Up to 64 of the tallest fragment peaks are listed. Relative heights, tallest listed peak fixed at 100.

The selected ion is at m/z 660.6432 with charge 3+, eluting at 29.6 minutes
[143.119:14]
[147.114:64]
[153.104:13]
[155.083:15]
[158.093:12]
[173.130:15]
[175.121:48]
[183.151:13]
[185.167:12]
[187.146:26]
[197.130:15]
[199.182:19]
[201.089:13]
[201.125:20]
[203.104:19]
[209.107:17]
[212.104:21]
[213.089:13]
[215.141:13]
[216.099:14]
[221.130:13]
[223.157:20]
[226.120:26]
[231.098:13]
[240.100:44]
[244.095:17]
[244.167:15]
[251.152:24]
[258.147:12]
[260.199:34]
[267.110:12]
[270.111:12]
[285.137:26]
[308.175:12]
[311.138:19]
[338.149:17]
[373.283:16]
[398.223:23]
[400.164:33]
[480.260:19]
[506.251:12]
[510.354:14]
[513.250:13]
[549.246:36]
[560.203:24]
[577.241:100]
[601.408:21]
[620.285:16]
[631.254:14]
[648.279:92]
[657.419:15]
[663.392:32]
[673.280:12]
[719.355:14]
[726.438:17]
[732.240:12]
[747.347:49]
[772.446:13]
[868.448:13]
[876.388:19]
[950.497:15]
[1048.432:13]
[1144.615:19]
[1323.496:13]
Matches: {"[-17.0265]-QQAEHAVEGDC[+57.0215]DFHILK": "99%"}
Monoisotopic mass: 1978.8843 Da
Backbone bonds with an ion: 12 of 16
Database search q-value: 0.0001
Protein: Alpha-2-HS-glycoprotein (Ahsg, P24090)
Protein positions: 104-120
Species: Rattus norvegicus
Measured neutral mass: 1978.908 Da
Order taken from the database: Q1-Q2, E4-H5, G9-D10, F13-H14
Matched peaks: b5 = 577.241, b6 = 648.279, y1 = 147.114, b7 = 747.347, b2 = 240.100, a5 = 549.246, y2 = 260.199, int(DFH) = 400.164, int(FH) = 285.137, y3²⁺ = 187.146, int(HI) = 251.152, int(FHI) = 398.223, a2 = 212.104, int(HI-CO) = 223.157, b8 = 876.388, b3 = 311.138, int(AEH) = 338.149, int(HA) = 209.107, a6 = 620.285, y3 = 373.283, y5 = 657.419, b6-NH3 = 631.254, a7 = 719.355, y6 = 772.446, b12 = 1323.496, int(DFHI) = 513.250, int(AE) = 201.089, b10 = 1048.432, int(EH) = 267.110, int(HAV) = 308.175

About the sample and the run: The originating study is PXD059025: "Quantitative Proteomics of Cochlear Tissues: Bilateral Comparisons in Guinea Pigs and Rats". The study's record names Rattus norvegicus and Cavia porcellus. The sample: run type: fraction series; material: cochlea (whole tissue); health: healthy; extract: SDS-PAGE in-gel trypsin digest; fraction: gel slice 4. Enzyme: trypsin. The instrument was Q Exactive, and the fragmentation method was HCD.